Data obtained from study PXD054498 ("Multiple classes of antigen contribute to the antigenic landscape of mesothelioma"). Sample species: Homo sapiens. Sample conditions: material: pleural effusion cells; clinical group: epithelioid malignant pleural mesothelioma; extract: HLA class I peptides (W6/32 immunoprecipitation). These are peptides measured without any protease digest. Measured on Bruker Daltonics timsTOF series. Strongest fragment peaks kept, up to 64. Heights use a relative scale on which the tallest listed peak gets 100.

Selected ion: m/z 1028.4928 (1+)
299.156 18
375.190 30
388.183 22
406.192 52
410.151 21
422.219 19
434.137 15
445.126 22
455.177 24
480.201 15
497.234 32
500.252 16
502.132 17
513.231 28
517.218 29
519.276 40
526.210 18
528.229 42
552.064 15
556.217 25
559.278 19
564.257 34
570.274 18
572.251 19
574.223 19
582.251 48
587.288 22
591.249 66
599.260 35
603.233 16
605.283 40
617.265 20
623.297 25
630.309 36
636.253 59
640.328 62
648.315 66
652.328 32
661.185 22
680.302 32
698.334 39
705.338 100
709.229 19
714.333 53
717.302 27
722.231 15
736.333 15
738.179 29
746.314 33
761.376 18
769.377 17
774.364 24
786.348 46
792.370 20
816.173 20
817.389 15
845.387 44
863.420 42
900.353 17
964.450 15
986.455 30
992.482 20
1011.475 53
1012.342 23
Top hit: EIYLEGSAF
Match probability: 99%
Mods: none | Chemical formula: C48H69N9O16 | Monoisotopic mass: 1027.4862 Da | Precursor error: -0.7 ppm | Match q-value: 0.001 | From protein: Rho-related GTP-binding protein Rho6 (RND1, Q92730) | Position in protein: 162-170 | Protein's organism: Homo sapiens | Residues the ladder does not order: E1-Y3, A8-F9
Interpreted peaks:
b6: 705.338
b5: 648.315
b3: 406.192
b8-H2O: 845.387
y6-H2O: 605.283
b4: 519.276
b5-H2O: 630.309
y6: 623.297
b7-H2O: 774.364
b7: 792.370